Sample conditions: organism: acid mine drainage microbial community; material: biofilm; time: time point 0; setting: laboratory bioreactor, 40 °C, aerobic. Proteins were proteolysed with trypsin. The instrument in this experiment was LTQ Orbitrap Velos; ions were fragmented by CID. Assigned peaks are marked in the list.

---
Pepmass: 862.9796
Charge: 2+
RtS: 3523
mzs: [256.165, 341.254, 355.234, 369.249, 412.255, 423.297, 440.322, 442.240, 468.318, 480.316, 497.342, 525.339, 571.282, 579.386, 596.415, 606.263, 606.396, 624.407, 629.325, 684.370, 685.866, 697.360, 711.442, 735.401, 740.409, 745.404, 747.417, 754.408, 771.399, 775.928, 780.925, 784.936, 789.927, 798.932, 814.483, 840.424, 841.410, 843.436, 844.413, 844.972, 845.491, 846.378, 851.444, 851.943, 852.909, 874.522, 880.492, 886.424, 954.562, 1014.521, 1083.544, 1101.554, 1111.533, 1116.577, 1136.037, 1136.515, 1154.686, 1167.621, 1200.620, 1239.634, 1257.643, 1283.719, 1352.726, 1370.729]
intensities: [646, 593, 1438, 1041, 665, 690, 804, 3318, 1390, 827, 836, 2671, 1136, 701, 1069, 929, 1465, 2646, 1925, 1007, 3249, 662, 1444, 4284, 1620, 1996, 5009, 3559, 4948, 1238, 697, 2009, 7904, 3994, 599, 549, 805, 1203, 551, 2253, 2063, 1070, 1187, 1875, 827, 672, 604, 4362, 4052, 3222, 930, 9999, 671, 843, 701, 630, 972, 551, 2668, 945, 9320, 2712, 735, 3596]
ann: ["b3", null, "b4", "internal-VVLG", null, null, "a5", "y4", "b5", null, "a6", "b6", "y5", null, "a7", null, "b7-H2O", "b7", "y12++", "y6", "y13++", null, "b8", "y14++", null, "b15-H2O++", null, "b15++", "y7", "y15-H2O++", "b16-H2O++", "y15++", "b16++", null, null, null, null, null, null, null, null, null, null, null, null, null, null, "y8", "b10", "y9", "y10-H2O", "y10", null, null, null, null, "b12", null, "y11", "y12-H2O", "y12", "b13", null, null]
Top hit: GVVVLGVSKDSLESHAK
Match confidence: 0.99
Mods: none
Precursor error: -1.3 ppm
Explained intensity: 71%
Cleavages seen: 14 of 16
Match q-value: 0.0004
Measured neutral mass: 1723.945 Da